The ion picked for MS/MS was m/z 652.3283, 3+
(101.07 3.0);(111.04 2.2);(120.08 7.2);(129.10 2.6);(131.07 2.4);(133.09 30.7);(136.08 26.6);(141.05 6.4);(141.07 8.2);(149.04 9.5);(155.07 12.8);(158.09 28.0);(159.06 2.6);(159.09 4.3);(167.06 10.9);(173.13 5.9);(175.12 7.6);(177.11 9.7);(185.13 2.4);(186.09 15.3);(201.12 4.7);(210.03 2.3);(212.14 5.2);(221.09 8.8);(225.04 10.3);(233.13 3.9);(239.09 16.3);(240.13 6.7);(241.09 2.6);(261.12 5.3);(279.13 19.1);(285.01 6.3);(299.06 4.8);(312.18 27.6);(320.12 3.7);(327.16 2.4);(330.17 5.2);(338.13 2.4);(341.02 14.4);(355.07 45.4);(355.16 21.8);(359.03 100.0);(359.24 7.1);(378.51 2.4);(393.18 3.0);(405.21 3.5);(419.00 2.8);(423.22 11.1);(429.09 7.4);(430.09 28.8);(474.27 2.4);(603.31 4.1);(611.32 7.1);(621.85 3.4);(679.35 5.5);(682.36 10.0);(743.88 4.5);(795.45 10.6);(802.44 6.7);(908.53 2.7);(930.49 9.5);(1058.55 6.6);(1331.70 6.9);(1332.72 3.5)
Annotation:
- y1 +R, 175.12
- y2 +H, 312.18
- y5 +ALD, 611.32
- y6 +A, 682.36
- y7 +L, 795.45
- y8 +L, 908.53
- y11 +PYY, 1331.70
- b2 +NA, 186.09
- a2, 158.09
- SSY-H2O internal, 320.12
- SSY internal, 338.13
- Imm-Y, 136.08
Peptide call: NASSYTPYYLLAALDHR
Match probability: 99%
Share of listed intensity explained: 22%
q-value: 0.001
Neutral mass: 1953.963 Da
Stretches of unproven order: N1-A2, S3-T6, P7-Y9, A13-D15

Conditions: Peptides were produced with trypsin as the protease. Recorded on Orbitrap Fusion. Fragment peaks have been charge-reduced to 1+ wherever their charge could be determined.